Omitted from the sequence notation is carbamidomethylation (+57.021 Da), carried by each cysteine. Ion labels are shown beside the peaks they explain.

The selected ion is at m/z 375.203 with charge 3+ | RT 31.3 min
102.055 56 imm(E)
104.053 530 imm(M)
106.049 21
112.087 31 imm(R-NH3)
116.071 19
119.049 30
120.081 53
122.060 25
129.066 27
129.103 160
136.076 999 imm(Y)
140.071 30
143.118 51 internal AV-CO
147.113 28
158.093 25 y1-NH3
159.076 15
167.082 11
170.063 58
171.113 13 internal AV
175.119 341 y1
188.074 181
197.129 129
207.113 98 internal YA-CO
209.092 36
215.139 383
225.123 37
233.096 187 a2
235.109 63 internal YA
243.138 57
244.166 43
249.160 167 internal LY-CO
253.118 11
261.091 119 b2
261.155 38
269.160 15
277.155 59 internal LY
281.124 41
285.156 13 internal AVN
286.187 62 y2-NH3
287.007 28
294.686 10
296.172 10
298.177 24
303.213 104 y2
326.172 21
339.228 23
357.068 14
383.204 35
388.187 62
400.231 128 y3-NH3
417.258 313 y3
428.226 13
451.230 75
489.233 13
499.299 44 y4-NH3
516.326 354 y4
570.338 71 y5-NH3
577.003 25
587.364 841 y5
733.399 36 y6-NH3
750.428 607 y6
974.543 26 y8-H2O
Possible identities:
- MELYAVNKR (prob. 0.99)
Mods: none
Formula: C49H82N14O14S
Matched intensity: 75%
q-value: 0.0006
Observed mass: 1122.587 Da

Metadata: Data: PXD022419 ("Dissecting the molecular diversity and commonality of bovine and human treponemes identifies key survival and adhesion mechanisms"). Experimental condition: material: cell pellet. Digestion of the proteins employed trypsin. Instrument used: Q Exactive.